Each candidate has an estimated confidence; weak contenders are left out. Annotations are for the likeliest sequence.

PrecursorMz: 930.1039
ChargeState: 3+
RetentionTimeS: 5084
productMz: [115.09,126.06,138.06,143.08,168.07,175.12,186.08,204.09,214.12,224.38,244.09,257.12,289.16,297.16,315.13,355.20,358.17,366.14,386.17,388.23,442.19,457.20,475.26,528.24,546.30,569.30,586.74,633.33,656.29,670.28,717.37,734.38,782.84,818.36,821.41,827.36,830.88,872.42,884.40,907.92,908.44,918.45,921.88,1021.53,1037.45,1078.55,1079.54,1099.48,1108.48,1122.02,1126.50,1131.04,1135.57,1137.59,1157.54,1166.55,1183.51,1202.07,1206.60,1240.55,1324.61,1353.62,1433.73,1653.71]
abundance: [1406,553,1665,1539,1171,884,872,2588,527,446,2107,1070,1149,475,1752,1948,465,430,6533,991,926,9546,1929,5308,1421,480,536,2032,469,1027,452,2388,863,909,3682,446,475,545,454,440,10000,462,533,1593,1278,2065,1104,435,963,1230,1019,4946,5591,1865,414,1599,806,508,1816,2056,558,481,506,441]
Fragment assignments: 175.12 (y1), 289.16 (y2), 388.23 (y3), 475.26 (y4), 546.30 (y5), 633.33 (y6), 734.38 (y7), 821.41 (y8), 908.44 (y9), 1021.53 (y10), 1078.55 (y11), 1135.57 (y12), 1206.60 (y13), 1131.04 (y23++), 1166.55 (y24++), 1202.07 (y25++), 143.08 (b1), 257.12 (b2), 386.17 (b3), 457.20 (b4), 528.24 (b5), 827.36 (b16++), 884.40 (b18++), 1157.54 (b24++), 818.36 (b16-H2O++), 115.09 (a1), 358.17 (a3), 214.12 (int(VN)), 244.09 (int(NE)), 315.13 (int(NEA)), 355.20 (int(PEK))
Call: [Carbamyl]-VNEAAPEKPQDDSGTAGGISSTSASVNR (very strong, 99%)
Chemical formula: C111H182N36O48 | Error: -0.3 ppm | Intensity explained: 73% | Protein: E3 ubiquitin-protein ligase UBR4 (UBR4, Q5T4S7) | Position in protein: 3767-3794 | Protein's organism: Homo sapiens | Observed mass: 2787.290 Da | Residues whose order the peaks leave open: P6-T15

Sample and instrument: This sample is of Homo sapiens origin. SILAC-labelled rho0 and 143B.TK- cells mixed; proteome analysed unfractionated or pH-fractionated; peptides fractionated and TiO2-enriched for phosphopeptides; ubiquitin remnant enrichment; shotgun LC-MS/MS on Q Exactive. Sample details: material: cells; strain: 143B.TK- and its rho0 derivative (mixed); method: SILAC labelling, Q Exactive; silac mix: rho0 cells versus parental 143B.TK- cells. The digestion used trypsin. Fragmentation | HCD.